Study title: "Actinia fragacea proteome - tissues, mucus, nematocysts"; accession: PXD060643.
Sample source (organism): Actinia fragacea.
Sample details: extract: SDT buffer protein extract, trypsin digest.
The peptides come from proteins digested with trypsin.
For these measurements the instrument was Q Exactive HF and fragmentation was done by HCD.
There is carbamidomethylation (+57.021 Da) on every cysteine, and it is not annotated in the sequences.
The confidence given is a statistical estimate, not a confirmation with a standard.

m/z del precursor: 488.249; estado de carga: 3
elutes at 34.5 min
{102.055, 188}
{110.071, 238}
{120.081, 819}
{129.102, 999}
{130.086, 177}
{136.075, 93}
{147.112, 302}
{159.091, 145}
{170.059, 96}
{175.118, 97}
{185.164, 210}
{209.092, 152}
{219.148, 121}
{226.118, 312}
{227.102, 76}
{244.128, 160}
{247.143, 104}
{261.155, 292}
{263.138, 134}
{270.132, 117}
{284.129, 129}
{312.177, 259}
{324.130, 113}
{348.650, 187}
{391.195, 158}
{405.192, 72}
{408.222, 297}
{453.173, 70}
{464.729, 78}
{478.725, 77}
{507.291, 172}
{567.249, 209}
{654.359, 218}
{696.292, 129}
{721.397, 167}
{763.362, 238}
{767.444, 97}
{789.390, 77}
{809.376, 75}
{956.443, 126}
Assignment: DKEGHELFVFNK
Estimated probability: 99%
Other possibilities: none found
Modifications: none; Formula: C67H99N17O20; Calculated monoisotopic mass: 1461.7252 Da; Explained intensity: 76%; Backbone bonds with an ion: 8 of 11; Precursor neutral mass: 1461.725 Da
What each peak is: 129.10 [y1-18], 120.08 [imm. F], 226.12 [b2-18], 147.11 [y1], 408.22 [y3], 261.16 [y2], 110.07 [imm. H], 654.36 [y5], 567.25 [b5], 102.06 [imm. E], 348.65 [b6(2+)], 130.09 [y1-17], 507.29 [y4], 244.13 [b2], 391.20 [y3-17], 696.29 [b6], 284.13 [b5(2+)], 956.44 [b8], 219.15 [int(FV-28)], 324.13 [int(EGH)], 247.14 [int(FV)], 767.44 [y6], 478.73 [b8(2+)], 227.10 [b2-17], 809.38 [b7], 405.19 [b7(2+)], 453.17 [int(EGHE)]